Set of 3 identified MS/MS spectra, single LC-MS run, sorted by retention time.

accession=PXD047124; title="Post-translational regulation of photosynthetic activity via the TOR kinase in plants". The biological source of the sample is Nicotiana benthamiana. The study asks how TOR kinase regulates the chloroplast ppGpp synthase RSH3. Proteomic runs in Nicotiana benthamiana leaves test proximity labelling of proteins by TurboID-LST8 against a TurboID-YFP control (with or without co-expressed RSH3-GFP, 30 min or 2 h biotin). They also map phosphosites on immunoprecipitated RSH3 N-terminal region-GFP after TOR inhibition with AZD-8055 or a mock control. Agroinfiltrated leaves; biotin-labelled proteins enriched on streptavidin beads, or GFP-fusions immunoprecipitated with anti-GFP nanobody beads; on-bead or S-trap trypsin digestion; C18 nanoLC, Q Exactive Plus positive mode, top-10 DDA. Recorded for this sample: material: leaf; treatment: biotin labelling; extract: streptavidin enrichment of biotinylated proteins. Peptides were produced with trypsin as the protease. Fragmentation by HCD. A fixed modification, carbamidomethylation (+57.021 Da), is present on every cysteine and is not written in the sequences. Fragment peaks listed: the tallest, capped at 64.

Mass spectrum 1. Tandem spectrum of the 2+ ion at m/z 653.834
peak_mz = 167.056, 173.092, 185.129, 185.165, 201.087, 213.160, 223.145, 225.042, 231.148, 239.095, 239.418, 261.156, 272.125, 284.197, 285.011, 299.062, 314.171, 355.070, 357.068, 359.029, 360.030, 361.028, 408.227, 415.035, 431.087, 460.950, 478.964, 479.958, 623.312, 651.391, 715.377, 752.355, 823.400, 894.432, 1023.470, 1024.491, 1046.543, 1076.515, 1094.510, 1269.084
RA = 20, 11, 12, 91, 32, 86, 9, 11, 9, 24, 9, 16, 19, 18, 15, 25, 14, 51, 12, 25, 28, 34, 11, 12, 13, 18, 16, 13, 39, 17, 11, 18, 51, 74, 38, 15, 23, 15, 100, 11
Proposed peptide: VLAEAAQ[Deamidated]SQFNK
Reliability: 98%
Mods: deamidation on Q7 | Backbone bonds with an ion: 8 of 11
What each peak is:
internal AE-CO 173.092
internal LA 185.129
a(2) 185.165
internal AE 201.087
b(2) 213.160
y(2) 261.156
internal AEA 272.125
b(3) 284.197
internal LAE 314.171
y(3) 408.227
y(5) 623.312
y(6) 752.355
y(7) 823.400
y(8) 894.432
y(9) 1023.470
y(10)-H2O 1076.515
y(10) 1094.510

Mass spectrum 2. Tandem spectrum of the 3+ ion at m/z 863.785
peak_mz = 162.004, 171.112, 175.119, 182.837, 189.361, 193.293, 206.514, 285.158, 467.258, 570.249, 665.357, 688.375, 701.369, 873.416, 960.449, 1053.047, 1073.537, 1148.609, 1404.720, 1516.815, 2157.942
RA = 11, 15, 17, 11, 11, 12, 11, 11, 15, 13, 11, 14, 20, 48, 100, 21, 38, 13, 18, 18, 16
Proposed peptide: AVNTVVLHPNQTELISGDQNGNIR
Reliability: 90%
Mods: none | Backbone bonds with an ion: 8 of 23
What each peak is:
b(2) 171.112
y(1) 175.119
b(3) 285.158
b(5)-H2O 467.258
internal PNQTE 570.249
y(6) 701.369
y(8) 873.416
y(9) 960.449
y(19)++ 1053.047
y(10) 1073.537
b(14) 1516.815

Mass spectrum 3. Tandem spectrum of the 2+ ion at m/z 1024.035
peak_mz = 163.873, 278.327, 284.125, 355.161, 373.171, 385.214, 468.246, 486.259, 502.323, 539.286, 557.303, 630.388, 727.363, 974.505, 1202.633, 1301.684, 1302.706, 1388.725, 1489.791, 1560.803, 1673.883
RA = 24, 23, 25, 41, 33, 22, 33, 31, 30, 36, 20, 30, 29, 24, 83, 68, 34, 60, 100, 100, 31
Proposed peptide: EATALATSVEENSLQLELK as its M+1 isotope
Reliability: 90%
Mods: none | Backbone bonds with an ion: 8 of 18
What each peak is:
b(3)-H2O 284.125
b(4)-H2O 355.161
b(4) 373.171
b(5)-H2O 468.246
b(5) 486.259
y(4) 502.323
b(6)-H2O 539.286
b(6) 557.303
y(5) 630.388
b(8)-H2O 727.363
y(10) 1202.633
y(11) 1301.684
y(12) 1388.725
y(13) 1489.791
y(14) 1560.803
y(15) 1673.883